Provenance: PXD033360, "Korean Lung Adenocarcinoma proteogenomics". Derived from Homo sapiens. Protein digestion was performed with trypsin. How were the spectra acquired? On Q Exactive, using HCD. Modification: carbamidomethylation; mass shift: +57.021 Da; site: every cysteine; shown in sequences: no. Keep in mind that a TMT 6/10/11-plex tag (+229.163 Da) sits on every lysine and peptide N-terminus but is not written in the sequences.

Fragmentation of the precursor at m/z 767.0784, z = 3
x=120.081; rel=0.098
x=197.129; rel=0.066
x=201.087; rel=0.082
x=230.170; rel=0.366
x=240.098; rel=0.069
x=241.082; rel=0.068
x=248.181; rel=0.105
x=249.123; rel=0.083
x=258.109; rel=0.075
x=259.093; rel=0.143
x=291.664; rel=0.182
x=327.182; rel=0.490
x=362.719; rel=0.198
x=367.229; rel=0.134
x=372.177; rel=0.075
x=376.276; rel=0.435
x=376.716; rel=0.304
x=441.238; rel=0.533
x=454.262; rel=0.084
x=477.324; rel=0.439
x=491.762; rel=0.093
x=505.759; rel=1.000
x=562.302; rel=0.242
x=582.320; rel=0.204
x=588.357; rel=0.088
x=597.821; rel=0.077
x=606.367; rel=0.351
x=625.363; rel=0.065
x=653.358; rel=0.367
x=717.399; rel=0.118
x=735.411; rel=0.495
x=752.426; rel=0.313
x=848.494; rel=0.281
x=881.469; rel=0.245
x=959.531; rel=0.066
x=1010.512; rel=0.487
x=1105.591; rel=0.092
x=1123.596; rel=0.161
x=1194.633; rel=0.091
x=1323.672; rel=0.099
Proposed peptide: HSQAVEELAEQLEQ[Deamidated]TK
Reliability: 99%
Runners-up: nothing close
Chemical formula: C93[13C]8H165N23[15N]2O35
Bonds covered: 15 of 15
Protein's organism: Homo sapiens
Explained peaks: 201.09 -> internal AE | 230.17 -> intact tag | 240.10 -> internal EQ-18 | 241.08 -> internal EE-18 | 258.11 -> internal EQ | 259.09 -> internal EE | 291.66 -> b3(2+) | 327.18 -> b4(2+) | 367.23 -> b1 | 372.18 -> internal EEL | 376.28 -> y1 | 376.72 -> b5(2+) | 441.24 -> b6(2+) | 454.26 -> b2 | 477.32 -> y2 | 505.76 -> b7(2+) | 562.30 -> b8(2+) | 582.32 -> b3 | 588.36 -> y3-18 | 597.82 -> b9(2+) | 606.37 -> y3 | 625.36 -> a4 | 653.36 -> b4 | 717.40 -> y4-18 | 735.41 -> y4 | 752.43 -> b5 | 848.49 -> y5 | 881.47 -> b6 | 959.53 -> y6-17 | 1010.51 -> b7 | 1105.59 -> y7 | 1123.60 -> b8 | 1194.63 -> b9 | 1323.67 -> b10